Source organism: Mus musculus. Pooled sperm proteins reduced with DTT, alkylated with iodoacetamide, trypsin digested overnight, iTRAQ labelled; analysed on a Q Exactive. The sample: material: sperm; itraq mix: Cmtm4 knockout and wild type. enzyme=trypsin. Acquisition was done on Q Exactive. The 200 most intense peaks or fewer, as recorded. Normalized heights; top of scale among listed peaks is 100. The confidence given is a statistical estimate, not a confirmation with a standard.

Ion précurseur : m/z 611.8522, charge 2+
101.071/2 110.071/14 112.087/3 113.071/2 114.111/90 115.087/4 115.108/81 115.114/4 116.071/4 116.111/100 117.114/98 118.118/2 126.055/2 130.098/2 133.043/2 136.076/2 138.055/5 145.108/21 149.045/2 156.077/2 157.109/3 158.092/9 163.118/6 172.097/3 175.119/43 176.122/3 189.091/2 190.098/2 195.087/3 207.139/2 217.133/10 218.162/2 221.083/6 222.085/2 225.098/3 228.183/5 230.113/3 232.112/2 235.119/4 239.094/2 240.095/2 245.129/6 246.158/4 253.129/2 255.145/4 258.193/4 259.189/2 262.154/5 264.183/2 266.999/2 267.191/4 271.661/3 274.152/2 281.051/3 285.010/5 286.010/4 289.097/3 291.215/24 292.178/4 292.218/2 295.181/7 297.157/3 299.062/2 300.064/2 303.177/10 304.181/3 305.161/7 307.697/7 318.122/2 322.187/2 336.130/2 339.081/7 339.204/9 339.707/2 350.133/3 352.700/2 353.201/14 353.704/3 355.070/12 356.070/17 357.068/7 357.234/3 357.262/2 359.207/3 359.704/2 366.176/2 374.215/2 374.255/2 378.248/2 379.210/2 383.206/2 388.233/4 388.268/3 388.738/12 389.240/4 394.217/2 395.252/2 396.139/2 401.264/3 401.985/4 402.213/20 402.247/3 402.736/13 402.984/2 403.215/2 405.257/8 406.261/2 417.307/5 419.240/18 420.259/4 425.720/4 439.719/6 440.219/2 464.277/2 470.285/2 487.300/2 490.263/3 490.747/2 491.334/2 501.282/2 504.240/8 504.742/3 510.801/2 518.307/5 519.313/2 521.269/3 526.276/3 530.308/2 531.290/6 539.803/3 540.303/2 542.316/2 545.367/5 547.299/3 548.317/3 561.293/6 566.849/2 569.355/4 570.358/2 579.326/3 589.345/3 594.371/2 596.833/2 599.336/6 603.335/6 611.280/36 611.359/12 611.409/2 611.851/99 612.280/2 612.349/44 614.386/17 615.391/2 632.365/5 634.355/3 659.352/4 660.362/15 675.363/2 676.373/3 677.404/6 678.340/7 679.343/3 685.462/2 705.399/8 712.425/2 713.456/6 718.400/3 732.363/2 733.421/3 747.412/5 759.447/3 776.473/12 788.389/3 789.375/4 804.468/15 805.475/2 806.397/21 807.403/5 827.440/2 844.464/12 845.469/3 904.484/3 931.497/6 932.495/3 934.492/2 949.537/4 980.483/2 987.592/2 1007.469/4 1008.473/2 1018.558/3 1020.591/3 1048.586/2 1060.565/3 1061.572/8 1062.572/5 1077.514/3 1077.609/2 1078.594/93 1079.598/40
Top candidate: [iTRAQ4plex]-K[iTRAQ4plex]QC[Carbamidomethyl]VPFR (99%)
Modified residues: an iTRAQ 4-plex tag on the N-terminus, an iTRAQ 4-plex tag on K1 and carbamidomethylation on C3 | Share of listed intensity explained: 49% | Neutral mass: 1221.690 Da | Order taken from the database: none
Matched peaks:
101.071: Q immonium
112.087: R-NH3 immonium
114.111: reporter ion
115.108: reporter ion
115.114: reporter ion
116.111: reporter ion
117.114: reporter ion
118.118: reporter ion+i
133.043: C(cam) immonium
145.108: intact tag
157.109: y(1)-H2O
158.092: y(1)-NH3
175.119: y(1)
176.122: y(1)+i
305.161: y(2)-NH3
322.187: y(2)
402.213: y(3)-NH3
402.736: b(4)²⁺
417.307: b(1)
419.240: y(3)
501.282: y(4)-NH3
518.307: y(4)
519.313: y(4)+i
545.367: b(2)
603.335: parent-NH3²⁺
611.851: parent²⁺
612.349: parent²⁺+i
677.404: a(3)
678.340: y(5)
679.343: y(5)+i
705.399: b(3)
776.473: a(4)
789.375: y(6)-NH3
804.468: b(4)
805.475: b(4)+i
806.397: y(6)
807.403: y(6)+i
1020.591: a(6)
1048.586: b(6)